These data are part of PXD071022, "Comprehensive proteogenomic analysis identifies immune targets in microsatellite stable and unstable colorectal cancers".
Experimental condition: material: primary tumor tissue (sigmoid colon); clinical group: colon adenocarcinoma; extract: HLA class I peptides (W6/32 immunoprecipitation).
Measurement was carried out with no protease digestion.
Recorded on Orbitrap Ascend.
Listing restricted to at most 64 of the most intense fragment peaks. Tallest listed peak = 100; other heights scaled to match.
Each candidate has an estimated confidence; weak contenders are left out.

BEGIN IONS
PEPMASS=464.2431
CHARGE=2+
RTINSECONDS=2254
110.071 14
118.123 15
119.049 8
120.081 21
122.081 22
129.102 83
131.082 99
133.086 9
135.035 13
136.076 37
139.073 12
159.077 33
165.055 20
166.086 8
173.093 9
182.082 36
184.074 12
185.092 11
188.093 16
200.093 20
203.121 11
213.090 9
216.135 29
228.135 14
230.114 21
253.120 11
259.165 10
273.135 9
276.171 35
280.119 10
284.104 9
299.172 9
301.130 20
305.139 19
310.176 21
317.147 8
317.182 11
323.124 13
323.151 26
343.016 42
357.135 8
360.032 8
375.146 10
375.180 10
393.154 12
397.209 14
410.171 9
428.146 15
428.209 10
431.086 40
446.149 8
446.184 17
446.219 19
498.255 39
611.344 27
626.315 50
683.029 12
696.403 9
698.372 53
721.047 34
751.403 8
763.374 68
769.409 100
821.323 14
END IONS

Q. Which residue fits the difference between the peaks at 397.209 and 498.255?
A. The residue matching the gap of 101.046 is threonine (T), residue mass 101.048.

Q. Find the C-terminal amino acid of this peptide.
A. Y = tyrosine.

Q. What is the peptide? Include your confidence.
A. {"SAASLTSKY": 0.99}

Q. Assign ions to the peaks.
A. y1+ at 182.082 | y2+ at 310.176 | y3+ at 397.209 | y4+ at 498.255 | y5+ at 611.344 | y6+ at 698.372 | y7+ at 769.409 | b2+ at 159.077 | b3+ at 230.114 | b4+ at 317.147 | y7-H2O+ at 751.403 | a2+ at 131.082 | internal TSK-H2O at 299.172 | internal TSK at 317.182 | imm Y at 136.076